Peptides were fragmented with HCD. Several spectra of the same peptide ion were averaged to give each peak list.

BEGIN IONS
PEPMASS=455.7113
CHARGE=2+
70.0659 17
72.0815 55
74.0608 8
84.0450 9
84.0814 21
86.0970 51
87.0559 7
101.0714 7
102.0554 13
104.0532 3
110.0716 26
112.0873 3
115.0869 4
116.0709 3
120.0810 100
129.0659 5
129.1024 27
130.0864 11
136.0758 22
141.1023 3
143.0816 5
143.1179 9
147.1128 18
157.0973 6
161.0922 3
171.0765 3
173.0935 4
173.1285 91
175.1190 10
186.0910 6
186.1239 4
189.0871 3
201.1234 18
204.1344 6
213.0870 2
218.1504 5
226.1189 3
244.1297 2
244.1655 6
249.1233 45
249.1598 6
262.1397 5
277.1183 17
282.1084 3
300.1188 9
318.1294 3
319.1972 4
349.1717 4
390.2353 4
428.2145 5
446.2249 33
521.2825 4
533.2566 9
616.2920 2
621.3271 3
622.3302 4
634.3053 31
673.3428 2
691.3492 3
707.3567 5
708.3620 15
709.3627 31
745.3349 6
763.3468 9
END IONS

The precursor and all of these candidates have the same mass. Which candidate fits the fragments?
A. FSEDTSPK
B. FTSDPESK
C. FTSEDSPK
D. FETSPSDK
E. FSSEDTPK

Final answer: D, FETSPSDK. Series b and y, matched ions: 3 for A, 3 for B, 5 for C, 8 for D and 3 for E.

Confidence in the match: near certain, 99%
Assigned peaks:
ion	m/z
P immonium	70.07
T immonium	74.06
E-H2O immonium	84.05
K-NH3 immonium	84.08
E immonium	102.06
F immonium	120.08
y_1-H2O	129.10
y_1-NH3	130.09
y_1	147.11
y_2-H2O	244.13
a_2	249.12
y_2	262.14
b_2	277.12
int PSD-H2O	282.11
int PSD	300.12
int ETS	318.13
y_3	349.17
y_4-H2O	428.21
y_4	446.22
y_5	533.26
y_6-H2O	616.29
y_6	634.31
y_7-H2O	745.33
y_7	763.35